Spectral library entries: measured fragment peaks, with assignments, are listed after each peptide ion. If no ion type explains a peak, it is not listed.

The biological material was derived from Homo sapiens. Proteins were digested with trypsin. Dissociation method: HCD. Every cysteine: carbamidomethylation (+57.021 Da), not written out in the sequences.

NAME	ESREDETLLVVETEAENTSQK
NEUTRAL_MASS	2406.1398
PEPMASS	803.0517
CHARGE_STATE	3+
      m/z Abundance       Ion
  101.071        27 immonium Q
  102.055        12       a1+
  129.102        91   y1-H2O+
  130.086        46   y1-NH3+
  147.113        78       y1+
  187.145        22 TL-CO internal
  199.181        23 LL-CO internal
  201.087        13 EA internal
  201.124        64 VE-CO internal
  213.087        26 ET-H2O internal
  215.139        14 TL internal
  216.098        44 NT internal
  227.176        25 LL internal
  229.119        29 VE internal
  231.098        31 ET internal
  258.146        11   y2-NH3+
  362.205        27       y3+
  463.250        28       y4+
  471.714        13  b8-H2O++
  480.719        37      b8++
  528.252        12  b9-H2O++
  537.259        38      b9++
  577.297        42       y5+
  586.793        40     b10++
  706.332        46       y6+
  777.374        70       y7+
  847.345        28       b7+
  906.419        44       y8+
  960.427       100       b8+
 1007.477        60       y9+
 1073.513        94       b9+
 1136.505        53      y10+
 1172.583        71      b10+
 1235.577        37      y11+
 1271.639        28      b11+
 1400.695        22      b12+
Est. probability: 0.99

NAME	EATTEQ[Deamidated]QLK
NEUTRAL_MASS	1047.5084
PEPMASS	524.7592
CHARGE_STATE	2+
      m/z Abundance       Ion
  101.071         9 immonium Q
  102.055        27       a1+
  129.102        34   y1-H2O+
  130.086        36   y1-NH3+
  147.113        49       y1+
  173.092        93       a2+
  175.108        24 TT-CO internal
  183.076        46   b2-H2O+
  185.092        29 TT-H2O internal
  201.087        31       b2+
  203.102        22 TT internal
  213.087         9 TE-H2O internal
  231.097        17 TE internal
  241.082        10 EQ[Deamidated]-H2O internal
  242.186         7   y2-H2O+
  258.108        23 Q[Deamidated]Q internal
  259.092         7 EQ[Deamidated] internal
  260.197        42       y2+
  284.124        24   b3-H2O+
  360.140         8 TEQ[Deamidated] internal
  369.140        22 EQ[Deamidated]Q-H2O internal
  370.245        13   y3-H2O+
  371.192         5 Q[Deamidated]QL internal
  371.229        24   y3-NH3+
  374.197         7      y6++
  385.172         6   b4-H2O+
  387.151        23 EQ[Deamidated]Q internal
  388.255        18       y3+
  461.188         6 TTEQ[Deamidated] internal
  488.198        15 TEQ[Deamidated]Q internal
  499.287        26   y4-H2O+
  500.268         6   y4-NH3+
  517.298        62       y4+
  628.330        28   y5-H2O+
  646.340       100       y5+
  729.378         8   y6-H2O+
  747.388        92       y6+
  830.426         5   y7-H2O+
  848.436        53       y7+
  919.476         8       y8+
Est. probability: 0.98

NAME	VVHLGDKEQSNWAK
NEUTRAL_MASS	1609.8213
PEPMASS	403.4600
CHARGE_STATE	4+
      m/z Abundance       Ion
  101.072         6 immonium Q
  102.056        11 immonium E
  110.072        73 immonium H
  129.103       100   y1-H2O+
  130.087        35   y1-NH3+
  147.113        37       y1+
  159.092        34 immonium W
  171.151         8       a2+
  201.124        12   y2-NH3+
  218.150        16       y2+
  336.203         9       b3+
  350.220         9 VHL internal
  423.200         8 HLGD internal
  471.569        13    y12+++
  518.273         6       y4+
  581.779        10     y10++
  605.303        12       y5+
  638.318        12     y11++
  716.335         7   y6-NH3+
  733.362         5       y6+
  862.406         9       y7+
Est. probability: 0.90

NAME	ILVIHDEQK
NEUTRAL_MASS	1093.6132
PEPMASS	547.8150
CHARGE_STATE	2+
      m/z Abundance       Ion
  102.055         8 immonium E
  110.072        27 immonium H
  129.102        43   y1-H2O+
  130.086        25   y1-NH3+
  147.113        37       y1+
  185.165        19 LV-CO internal
  199.181        97       a2+
  213.160        10 LV internal
  227.176       100       b2+
  245.078         6 DE internal
  251.150         7 IH internal
  253.093        11 HD internal
  257.162         9   y2-H2O+
  258.144        10   y2-NH3+
  275.172        12       y2+
  326.244        20       b3+
  328.652        18      y5++
  350.218         6 VIH internal
  382.135         8 HDE internal
  385.195        20      y6++
  404.213         8       y3+
  434.731        24      y7++
  465.243         5 VIHD internal
  491.273        36      y8++
  495.219         6 IHDE internal
  510.197         5 HDEQ internal
  519.241        23       y4+
  639.276         5   y5-NH3+
  656.298        55       y5+
  769.384        51       y6+
  868.452        70       y7+
  981.538        14       y8+
Est. probability: 0.99